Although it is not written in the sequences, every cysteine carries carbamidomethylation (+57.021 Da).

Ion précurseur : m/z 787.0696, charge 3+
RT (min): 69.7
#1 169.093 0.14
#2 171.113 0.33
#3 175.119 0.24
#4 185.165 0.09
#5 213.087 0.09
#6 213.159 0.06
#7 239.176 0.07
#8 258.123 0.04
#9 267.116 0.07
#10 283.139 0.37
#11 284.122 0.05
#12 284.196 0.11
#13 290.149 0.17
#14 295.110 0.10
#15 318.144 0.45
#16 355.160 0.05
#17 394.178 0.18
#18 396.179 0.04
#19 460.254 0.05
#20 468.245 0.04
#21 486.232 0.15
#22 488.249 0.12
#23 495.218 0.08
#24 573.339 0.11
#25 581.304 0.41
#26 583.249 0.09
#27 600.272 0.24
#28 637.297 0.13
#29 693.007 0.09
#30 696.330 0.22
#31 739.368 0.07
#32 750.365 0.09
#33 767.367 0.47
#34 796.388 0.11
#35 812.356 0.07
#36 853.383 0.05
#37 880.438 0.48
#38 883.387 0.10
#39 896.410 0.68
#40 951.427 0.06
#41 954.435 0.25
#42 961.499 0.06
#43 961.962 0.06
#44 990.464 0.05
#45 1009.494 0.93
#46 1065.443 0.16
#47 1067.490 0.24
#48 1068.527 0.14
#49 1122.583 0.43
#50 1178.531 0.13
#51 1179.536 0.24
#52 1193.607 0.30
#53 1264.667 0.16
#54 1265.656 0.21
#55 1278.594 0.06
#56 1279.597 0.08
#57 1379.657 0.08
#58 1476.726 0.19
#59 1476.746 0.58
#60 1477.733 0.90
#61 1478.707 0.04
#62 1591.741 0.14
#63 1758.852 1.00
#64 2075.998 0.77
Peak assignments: y1 175.119 | y2 290.149 | y4 581.304 | y5 696.330 | y6 767.367 | y7 896.410 | y8 1009.494 | y9 1122.583 | y10 1193.607 | y13 1476.726 | y16 1758.852 | y19 2075.998 | b2 171.113 | b3 284.196 | PD internal 213.087 | PAN internal 283.139 | PDA internal 284.122 | PGY internal 318.144 | PDAA internal 355.160 | PDAAI internal 468.245 | PGYPA internal 486.232 | PANPD internal 495.218
First choice: GLLPGYPANPDAAILEADYKDR, 0.99
Modified residues: none; Calculated monoisotopic mass: 2358.1856 Da; Error: +0.6 ppm; Share of listed intensity explained: 55%; Bonds covered: 13 of 21; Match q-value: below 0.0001; Protein's organism: Sordaria macrospora; Precursor neutral mass: 2358.187 Da; Order not shown by the fragments: G1-L2, P4-Y6, P7-N9, P10-A12, Y19-K20

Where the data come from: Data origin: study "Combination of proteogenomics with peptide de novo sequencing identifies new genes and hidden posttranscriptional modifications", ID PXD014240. The sample analysed here came from Sordaria macrospora. Sample details: strain: R19027 (wild type); genotype: wild type; genome: PRJNA391581; material: mycelium; time: 7 days; medium: BMM liquid medium; method: trypsin digestion, pH 8. The peptides come from proteins digested with trypsin.